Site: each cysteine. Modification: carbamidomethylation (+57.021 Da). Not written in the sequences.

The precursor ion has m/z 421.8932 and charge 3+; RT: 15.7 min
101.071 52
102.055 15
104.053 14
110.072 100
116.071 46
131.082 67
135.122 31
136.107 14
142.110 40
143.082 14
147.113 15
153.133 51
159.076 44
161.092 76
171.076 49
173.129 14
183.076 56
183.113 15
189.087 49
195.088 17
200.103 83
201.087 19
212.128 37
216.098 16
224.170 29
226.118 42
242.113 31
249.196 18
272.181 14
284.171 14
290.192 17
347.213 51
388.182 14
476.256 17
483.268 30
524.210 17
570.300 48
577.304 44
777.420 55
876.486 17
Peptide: TSAQVSLTEGHK[+6.0201]
Probability: 0.99
Modifications: a heavy SILAC label on K12
Precursor mass error: +1.2 ppm
Matched intensity: 65%
Backbone bonds with an ion: 8 of 11
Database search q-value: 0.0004
Observed mass: 1262.658 Da
What each peak is:
m/z 101.071: immonium Q
m/z 102.055: immonium E
m/z 110.072: immonium H
m/z 131.082: internal SA-CO
m/z 135.122: y1-H2O
m/z 136.107: y1-NH3
m/z 153.133: y1
m/z 159.076: internal SA
m/z 161.092: a2
m/z 171.076: b2-H2O
m/z 189.087: b2
m/z 195.088: internal GH
m/z 200.103: internal AQ
m/z 242.113: b3-H2O
m/z 272.181: y2-H2O
m/z 290.192: y2
m/z 347.213: y3
m/z 388.182: b4
m/z 476.256: y4
m/z 577.304: y5
m/z 777.420: y7
m/z 876.486: y8

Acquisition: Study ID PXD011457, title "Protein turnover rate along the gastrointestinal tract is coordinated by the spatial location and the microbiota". Sample: Mus musculus. For digestion, trypsin was used. Fragmentation mode: HCD.